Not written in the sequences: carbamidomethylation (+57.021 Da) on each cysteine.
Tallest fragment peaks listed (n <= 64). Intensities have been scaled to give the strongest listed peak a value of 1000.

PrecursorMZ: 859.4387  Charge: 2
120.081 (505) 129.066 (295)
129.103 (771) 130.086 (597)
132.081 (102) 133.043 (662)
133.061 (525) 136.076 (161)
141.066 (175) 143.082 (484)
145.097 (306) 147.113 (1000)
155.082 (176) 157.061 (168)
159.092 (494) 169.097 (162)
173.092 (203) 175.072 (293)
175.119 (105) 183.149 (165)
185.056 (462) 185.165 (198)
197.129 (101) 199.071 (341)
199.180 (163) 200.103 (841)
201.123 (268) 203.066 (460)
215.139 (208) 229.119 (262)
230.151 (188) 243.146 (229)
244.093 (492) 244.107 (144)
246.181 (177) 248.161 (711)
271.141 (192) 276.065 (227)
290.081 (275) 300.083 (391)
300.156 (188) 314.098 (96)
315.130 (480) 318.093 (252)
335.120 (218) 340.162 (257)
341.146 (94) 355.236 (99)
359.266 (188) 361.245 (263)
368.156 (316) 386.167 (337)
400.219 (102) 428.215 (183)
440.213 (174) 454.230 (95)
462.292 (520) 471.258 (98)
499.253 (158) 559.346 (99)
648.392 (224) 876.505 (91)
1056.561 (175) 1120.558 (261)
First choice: AAGADLVGM(ox)EDLAELVK
Confidence in the match: 99%
Molecular formula: C73H124N18O27S | Theoretical neutral mass: 1716.8604 Da | Explained intensity: 38% | Backbone bonds with an ion: 10 of 16 | Observed mass: 1716.863 Da | Order not fixed by the main ion series: G8-L12, A13-E14
Peak assignments: 147.113 = y1, 200.103 = b3, 129.103 = y1-H2O, 130.086 = y1-NH3, 244.093 = int. GAD, 143.082 = b2, 315.130 = int. AGAD, 386.167 = b5, 368.156 = b5-H2O, 1120.558 = y10, 243.146 = a4, 271.141 = b4, 359.266 = y3, 300.156 = int. ADL, 246.181 = y2, 1056.561 = y10-CH4SO, 499.253 = b6, 559.346 = y5, 471.258 = a6
Likely interfering peptide: DSDCESFDLSVTLTK [z=2] - 203.066 = b2, 248.161 = y2, 318.093 = b3, 361.245 = y3, 462.292 = y4, 648.392 = y6, 876.505 = y8

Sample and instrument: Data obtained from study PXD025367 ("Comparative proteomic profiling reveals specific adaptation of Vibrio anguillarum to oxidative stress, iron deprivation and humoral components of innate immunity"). Organism: Vibrio anguillarum. Proteins were digested with trypsin. The spectra come from Q Exactive, and fragmentation was by HCD.